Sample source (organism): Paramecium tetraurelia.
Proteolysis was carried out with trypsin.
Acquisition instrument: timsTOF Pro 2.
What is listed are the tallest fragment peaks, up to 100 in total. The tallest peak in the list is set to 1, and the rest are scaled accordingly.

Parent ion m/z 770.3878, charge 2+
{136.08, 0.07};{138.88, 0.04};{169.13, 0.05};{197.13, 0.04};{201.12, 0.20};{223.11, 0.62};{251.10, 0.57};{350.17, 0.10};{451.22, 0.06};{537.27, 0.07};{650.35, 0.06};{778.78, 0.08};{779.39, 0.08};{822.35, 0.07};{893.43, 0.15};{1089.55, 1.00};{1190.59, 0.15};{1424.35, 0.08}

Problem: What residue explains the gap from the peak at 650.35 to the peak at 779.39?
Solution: They sit 129.04 apart, and that matches glutamate (E) (residue mass 129.04).

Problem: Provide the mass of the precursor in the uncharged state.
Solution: The value is 1538.761 Da, the product of (m/z − 1.00728) and 2.

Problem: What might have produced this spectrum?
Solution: SYVTPVNEINFEK (confidence 99%)

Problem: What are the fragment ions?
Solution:
imm. Y: 136.08
int PV-CO: 169.13
int PV: 197.13
int VT: 201.12
a2+: 223.11
b2+: 251.10
b3+: 350.17
b4+: 451.22
y4+: 537.27
y5+: 650.35
y6+: 779.39
y7+: 893.43
y9+: 1089.55
y10+: 1190.59

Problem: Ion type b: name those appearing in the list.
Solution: b2, b3 and b4.